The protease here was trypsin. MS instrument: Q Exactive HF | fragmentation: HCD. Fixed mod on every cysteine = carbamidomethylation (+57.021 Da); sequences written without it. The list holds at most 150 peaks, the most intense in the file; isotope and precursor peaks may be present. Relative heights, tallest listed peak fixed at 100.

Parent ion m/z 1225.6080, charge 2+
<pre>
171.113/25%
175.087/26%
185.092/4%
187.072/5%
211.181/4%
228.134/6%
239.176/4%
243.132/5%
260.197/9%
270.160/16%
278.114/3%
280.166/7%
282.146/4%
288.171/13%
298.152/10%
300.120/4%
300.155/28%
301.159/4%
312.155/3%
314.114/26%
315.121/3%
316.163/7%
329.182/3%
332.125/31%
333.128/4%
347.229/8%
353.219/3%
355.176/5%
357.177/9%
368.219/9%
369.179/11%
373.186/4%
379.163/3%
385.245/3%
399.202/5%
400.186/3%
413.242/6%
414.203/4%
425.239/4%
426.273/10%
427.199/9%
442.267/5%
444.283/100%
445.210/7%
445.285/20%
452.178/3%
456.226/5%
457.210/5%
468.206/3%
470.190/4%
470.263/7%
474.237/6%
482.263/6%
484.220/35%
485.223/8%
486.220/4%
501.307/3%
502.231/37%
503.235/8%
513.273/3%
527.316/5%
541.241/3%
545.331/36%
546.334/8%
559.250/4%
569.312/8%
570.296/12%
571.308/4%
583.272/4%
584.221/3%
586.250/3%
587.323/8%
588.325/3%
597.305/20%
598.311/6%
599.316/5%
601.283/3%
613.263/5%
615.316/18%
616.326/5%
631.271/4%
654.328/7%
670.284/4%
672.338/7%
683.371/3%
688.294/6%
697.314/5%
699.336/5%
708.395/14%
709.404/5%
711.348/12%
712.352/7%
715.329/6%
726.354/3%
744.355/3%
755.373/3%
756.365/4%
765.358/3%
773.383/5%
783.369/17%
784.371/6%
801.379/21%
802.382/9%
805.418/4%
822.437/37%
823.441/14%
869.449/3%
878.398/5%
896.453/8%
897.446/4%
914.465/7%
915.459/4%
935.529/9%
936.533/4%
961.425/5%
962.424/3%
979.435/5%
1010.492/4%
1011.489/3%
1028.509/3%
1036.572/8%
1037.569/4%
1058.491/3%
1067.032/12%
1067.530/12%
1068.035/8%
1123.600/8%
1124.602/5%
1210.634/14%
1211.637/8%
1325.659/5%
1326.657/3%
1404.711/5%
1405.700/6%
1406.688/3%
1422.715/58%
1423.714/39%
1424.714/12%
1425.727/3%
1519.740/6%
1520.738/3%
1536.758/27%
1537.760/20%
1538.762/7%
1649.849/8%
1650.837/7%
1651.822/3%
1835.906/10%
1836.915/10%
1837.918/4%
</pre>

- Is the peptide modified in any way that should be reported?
  Yes, the peptide has oxidation on W4.

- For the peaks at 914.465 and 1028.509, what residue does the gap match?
  Between the peaks lies a gap of 114.044, matching asparagine (N), for which the residue mass is 114.043.

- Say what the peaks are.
  260.20 y2; 347.23 y3; 444.28 y4; 545.33 y5; 708.40 y6; 822.44 y7; 935.53 y8; 1036.57 y9; 1123.60 y10; 1210.63 y11; 1325.66 y12; 1422.72 y13; 1536.76 y14; 1649.85 y15; 1835.91 y17; 171.11 b2; 300.16 b3; 502.23 b4; 615.32 b5; 672.34 b6; 801.38 b7; 914.47 b8; 1028.51 b9; 426.27 y4-H2O; 527.32 y5-H2O; 805.42 y7-NH3; 1404.71 y13-H2O; 1405.70 y13-NH3; 1519.74 y14-NH3; 1067.03 y19-H2O++; 282.15 b3-H2O; 484.22 b4-H2O; 597.31 b5-H2O; 654.33 b6-H2O; 783.37 b7-H2O; 896.45 b8-H2O; 1010.49 b9-H2O; 474.24 a4; 587.32 a5; 773.38 a7; 185.09 PS internal; 187.07 GE internal; 228.13 IN internal; 243.13 LE internal; 278.11 NY internal; 300.12 PDS internal; 314.11 EW(+15.99)-H2O internal; 329.18 TIN internal; 332.13 EW(+15.99) internal; 357.18 EIN internal; 373.19 W(+15.99)IG internal; 379.16 NYT internal; 413.24 IGEI internal; 414.20 GEIN internal; 427.20 LEW(+15.99)-H2O internal; 445.21 LEW(+15.99) internal; 601.28 PDSSTI internal; 301.16 b3 13C; 315.12 EW(+15.99)-H2O internal 13C; 333.13 EW(+15.99) internal 13C; 445.29 y4 13C; 485.22 b4-H2O 13C; 503.24 b4 13C; 546.33 y5 13C; 588.33 a5 13C; 598.31 b5-H2O 13C; 709.40 y6 13C; 784.37 b7-H2O 13C; 802.38 b7 13C; 823.44 y7 13C; 936.53 y8 13C; 1011.49 b9-H2O 13C; 1037.57 y9 13C; 1067.53 y19-H2O++ 13C; 1068.04 y19-H2O++ 13C2; 1124.60 y10 13C; 1211.64 y11 13C; 1326.66 y12 13C; 1423.71 y13 13C; 1424.71 y13 13C2; 1425.73 y13 13C3; 1520.74 y14-NH3 13C; 1537.76 y14 13C; 1538.76 y14 13C2; 1836.92 y17 13C; 1837.92 y17 13C2

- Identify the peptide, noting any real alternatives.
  {"GLEW(+15.99)IGEINPDSSTINYTPSLK": "90%"}

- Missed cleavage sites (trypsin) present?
  Count: 0.

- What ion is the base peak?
  Peak m/z 444.283 -> y4: the last 4 residues (PSLK), charge 1+.

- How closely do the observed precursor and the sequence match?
  Calculated m/z 1225.6079 implies an error of +0.1 ppm.